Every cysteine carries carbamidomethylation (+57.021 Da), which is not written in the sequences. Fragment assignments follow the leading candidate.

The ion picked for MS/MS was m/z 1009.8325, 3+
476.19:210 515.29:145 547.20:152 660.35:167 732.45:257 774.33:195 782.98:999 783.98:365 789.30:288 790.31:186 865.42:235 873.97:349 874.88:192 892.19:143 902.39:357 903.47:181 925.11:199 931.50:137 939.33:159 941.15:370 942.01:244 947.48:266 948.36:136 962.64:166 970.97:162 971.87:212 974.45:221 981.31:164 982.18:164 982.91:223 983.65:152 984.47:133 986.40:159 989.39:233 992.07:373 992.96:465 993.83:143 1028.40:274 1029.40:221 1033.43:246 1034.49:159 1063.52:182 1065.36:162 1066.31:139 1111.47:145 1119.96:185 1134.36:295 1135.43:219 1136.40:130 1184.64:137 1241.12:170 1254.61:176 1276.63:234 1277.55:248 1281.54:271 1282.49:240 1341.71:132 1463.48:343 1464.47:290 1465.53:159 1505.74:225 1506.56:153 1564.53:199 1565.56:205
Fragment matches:
mz,ion
782.98,y14++
902.39,y8
873.97,b17++
1463.48,b14
1134.36,y10
1464.47,b14 isotope
789.30,y7
1281.54,y11
947.48,b18++
732.45,b14++
1033.43,y9
1282.49,y11 isotope
1276.63,b24++
1135.43,y10 isotope
476.19,y4
925.11,y17++
790.31,y7 isotope
1119.96,b21++
1063.52,b20++
903.47,y8 isotope
1241.12,b23++
660.35,y6
982.18,y18++
1065.36,b10
1034.49,y9 isotope
547.20,y5
1066.31,b10 isotope
1184.64,b22++
Interpretation: LMEGEHTGPINIGNPGEFTMLELAETVK - strong, 90%
Modifications: none; Formula: C132H211N33O44S2; Calculated monoisotopic mass: 3026.4729 Da; Error: +0.9 ppm; Intensity explained: 49%; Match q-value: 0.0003; Neutral mass: 3026.476 Da; Order not fixed by the main ion series: L1-I10, I12-N14, P15-E17, E25-K28

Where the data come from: The proteins underwent trypsin digestion. Ions fragmented via CID. Fragment tolerance: 0.5 m/z.